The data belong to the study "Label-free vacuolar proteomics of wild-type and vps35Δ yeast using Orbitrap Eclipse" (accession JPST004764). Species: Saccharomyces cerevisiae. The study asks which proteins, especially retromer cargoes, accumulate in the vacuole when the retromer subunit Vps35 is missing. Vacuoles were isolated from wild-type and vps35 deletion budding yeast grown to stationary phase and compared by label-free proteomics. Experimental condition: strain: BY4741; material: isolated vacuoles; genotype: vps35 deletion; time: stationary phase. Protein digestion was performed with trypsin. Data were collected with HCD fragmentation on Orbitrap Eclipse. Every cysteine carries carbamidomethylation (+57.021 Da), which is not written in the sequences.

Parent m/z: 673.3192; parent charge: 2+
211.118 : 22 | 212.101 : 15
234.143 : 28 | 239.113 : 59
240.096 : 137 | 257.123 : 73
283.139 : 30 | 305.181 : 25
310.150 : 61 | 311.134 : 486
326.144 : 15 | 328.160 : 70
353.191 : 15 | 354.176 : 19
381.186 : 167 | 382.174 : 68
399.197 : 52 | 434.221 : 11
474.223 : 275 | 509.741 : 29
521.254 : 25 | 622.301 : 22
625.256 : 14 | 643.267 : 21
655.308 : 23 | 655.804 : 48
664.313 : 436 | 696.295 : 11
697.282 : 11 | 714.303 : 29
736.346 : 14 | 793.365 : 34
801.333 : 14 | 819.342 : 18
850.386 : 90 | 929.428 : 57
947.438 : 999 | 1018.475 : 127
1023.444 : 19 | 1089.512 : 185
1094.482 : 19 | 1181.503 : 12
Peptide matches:
- QQAAPGGNTSEASK | firm, 99%
Elemental formula: C53H88N18O23
Theoretical neutral mass: 1344.6270 Da
Share of listed intensity explained: 94%
Bonds covered: 11 of 13
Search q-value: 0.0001
Source protein: Ras-like protein 2 (RAS2, P01120)
Protein's organism: Saccharomyces cerevisiae
Order not fixed by the main ion series: S13-K14
Assignments:
947.438: y10
311.134: b3-NH3
664.313: parent-H2O²⁺
474.223: y10²⁺
1089.512: y12
381.186: b4-H2O
240.096: b2-NH3
1018.475: y11
850.386: y9
257.123: b2
328.160: b3
382.174: b4-NH3
310.150: b3-H2O
239.113: b2-H2O
929.428: y10-H2O
399.197: b4
793.365: y8
283.139: internal APGG
509.741: y11²⁺
234.143: y2
305.181: y3
521.254: y5
622.301: y6
1023.444: b11-H2O
1094.482: b12-H2O
326.144: internal PGGN
212.101: internal PGG
736.346: y7
1181.503: b13-H2O
434.221: y4